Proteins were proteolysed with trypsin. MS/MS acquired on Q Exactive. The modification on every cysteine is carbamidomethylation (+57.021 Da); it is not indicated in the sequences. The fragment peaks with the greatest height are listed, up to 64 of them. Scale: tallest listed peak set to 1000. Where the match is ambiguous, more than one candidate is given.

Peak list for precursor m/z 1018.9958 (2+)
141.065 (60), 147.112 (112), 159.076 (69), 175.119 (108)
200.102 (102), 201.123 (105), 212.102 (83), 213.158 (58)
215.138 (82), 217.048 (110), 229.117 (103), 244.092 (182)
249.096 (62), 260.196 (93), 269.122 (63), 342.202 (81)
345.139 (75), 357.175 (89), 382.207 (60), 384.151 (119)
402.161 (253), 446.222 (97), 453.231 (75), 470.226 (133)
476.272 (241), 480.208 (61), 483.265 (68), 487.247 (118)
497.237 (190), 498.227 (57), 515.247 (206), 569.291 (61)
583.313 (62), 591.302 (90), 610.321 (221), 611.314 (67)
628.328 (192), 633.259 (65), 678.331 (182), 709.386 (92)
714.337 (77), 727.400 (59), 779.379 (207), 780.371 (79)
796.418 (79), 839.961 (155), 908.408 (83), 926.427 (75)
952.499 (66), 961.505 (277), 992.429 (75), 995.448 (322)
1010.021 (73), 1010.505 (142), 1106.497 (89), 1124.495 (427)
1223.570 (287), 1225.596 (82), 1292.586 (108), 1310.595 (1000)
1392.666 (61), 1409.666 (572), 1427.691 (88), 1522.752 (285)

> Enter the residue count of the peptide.
Number of residues: 19.

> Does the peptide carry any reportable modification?
Modifications to report: none.

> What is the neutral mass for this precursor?
Result 2035.977 Da; calc: (m/z − 1.00728) × 2.

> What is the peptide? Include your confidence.
GTQDLLVSVESETSDSELK
Confidence in the match: 99%
Close rivals: n/a

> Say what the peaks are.
1310.595 → y12
1409.666 → y13
1124.495 → y10
995.448 → y9
1223.570 → y11
1522.752 → y14
402.161 → b4
476.272 → y4
610.321 → b6-18
779.379 → y7
515.247 → b5
628.328 → b6
497.237 → b5-18
678.331 → y6
244.092 → int QD
384.151 → b4-18
147.112 → y1
1292.586 → y12-18
201.123 → int DL-28
229.117 → int DL
260.196 → y2
709.386 → b7-18
591.302 → y5
357.175 → int QDL
1106.497 → y10-18
908.408 → y8
342.202 → int DLL
796.418 → b8-18
345.139 → int TQD
159.076 → b2
611.314 → b6-17
269.122 → b3-18
141.065 → b2-18
727.400 → b7
213.158 → int LV
498.227 → y9^2+

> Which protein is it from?
Laminin subunit beta-1 (lamb1a, Q8JHV7), residues 1620 to 1638.

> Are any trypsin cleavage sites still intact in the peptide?
None were missed.